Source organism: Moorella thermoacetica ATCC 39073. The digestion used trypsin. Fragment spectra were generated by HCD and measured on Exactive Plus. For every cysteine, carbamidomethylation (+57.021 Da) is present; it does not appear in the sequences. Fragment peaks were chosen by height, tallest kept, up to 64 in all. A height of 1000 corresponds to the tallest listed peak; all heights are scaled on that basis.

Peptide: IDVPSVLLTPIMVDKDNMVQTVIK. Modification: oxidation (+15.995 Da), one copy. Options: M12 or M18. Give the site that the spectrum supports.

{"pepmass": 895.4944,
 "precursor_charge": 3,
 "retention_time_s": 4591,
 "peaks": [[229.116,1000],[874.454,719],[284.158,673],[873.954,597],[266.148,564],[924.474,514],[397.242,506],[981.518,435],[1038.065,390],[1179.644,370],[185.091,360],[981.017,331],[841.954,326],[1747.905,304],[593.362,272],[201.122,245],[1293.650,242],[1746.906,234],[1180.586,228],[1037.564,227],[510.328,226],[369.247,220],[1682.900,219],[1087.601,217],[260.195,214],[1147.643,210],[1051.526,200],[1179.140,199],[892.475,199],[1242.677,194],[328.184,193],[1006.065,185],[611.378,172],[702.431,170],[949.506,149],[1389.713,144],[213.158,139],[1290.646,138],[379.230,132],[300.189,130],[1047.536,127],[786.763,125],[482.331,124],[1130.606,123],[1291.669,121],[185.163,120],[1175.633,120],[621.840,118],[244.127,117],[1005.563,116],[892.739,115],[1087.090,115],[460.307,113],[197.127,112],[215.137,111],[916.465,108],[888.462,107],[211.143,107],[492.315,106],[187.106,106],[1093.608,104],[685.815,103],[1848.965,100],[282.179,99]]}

It is M12, and not M18, that fits y9 at 1047.536 and y10 at 1175.633. The site is M12: IDVPSVLLTPIM[Oxidation]VDKDNMVQTVIK.

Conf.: 99%
Marked peaks:
- b2, 229.116
- y15^2 isotope, 874.454
- internal VPS, 284.158
- y15^2, 873.954
- internal VPS-18, 266.148
- y16^2, 924.474
- internal PSVL, 397.242
- y17^2 isotope, 981.518
- y18^2 isotope, 1038.065
- y21^2 isotope, 1179.644
- y17^2, 981.017
- y15-64^2, 841.954
- y15 isotope, 1747.905
- a2, 201.122
- y15, 1746.906
- y18^2, 1037.564
- internal PSVLL, 510.328
- y15-64, 1682.900
- y19^2 isotope, 1087.601
- y2, 260.195
- y21^2, 1179.140
- y16-64^2, 892.475
- b3, 328.184
- y18-64^2 isotope, 1006.065
- a3, 300.189
- y9, 1047.536
- y20^2, 1130.606
- y10, 1175.633
- y18-64^2, 1005.563
- y19^2, 1087.090
- y4, 460.307
- b17-18, 1848.965